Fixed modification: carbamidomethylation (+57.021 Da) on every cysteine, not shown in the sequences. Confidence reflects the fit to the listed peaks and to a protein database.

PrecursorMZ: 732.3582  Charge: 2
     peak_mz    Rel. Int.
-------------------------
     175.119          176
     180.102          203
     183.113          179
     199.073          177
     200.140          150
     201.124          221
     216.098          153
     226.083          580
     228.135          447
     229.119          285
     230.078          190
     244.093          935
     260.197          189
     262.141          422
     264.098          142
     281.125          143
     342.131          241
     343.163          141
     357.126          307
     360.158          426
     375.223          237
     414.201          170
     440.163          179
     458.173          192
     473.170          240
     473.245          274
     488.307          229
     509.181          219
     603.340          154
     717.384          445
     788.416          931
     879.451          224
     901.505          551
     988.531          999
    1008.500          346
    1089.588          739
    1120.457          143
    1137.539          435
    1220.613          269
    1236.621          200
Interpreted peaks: 988.53: y9, 244.09: b2, 788.42: y7, 1089.59: y10, 226.08: b2-H2O, 901.51: y8, 717.38: y6, 262.14: y2, 357.13: b3-H2O, 229.12: DL internal, 1220.61: y11, 375.22: y3, 488.31: y4, 201.12: SL internal, 458.17: b4-H2O, 230.08: ND internal, 183.11: SL-H2O internal, 414.20: LAND internal, 603.34: y5, 216.10: a2, 343.16: NDL internal
Possible peptides:
1. ENMTSLANDLIDK (firm, 99%)
PTMs: none | Chemical formula: C60H102N16O24S | Monoisotopic mass: 1462.6974 Da | Explained intensity: 65% | Measured neutral mass: 1462.702 Da | Residues whose order the peaks leave open: E1-N2, D12-K13

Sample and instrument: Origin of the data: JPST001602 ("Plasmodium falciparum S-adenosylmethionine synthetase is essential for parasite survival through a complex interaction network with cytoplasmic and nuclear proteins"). Sample conditions: organism: Plasmodium falciparum; strain: NF54; extract: streptavidin pull-down of biotinylated proteins; method: nanoLC-MS/MS Orbitrap Exploris 480 DDA positive mode. For digestion, trypsin was used. Fragmentation = HCD.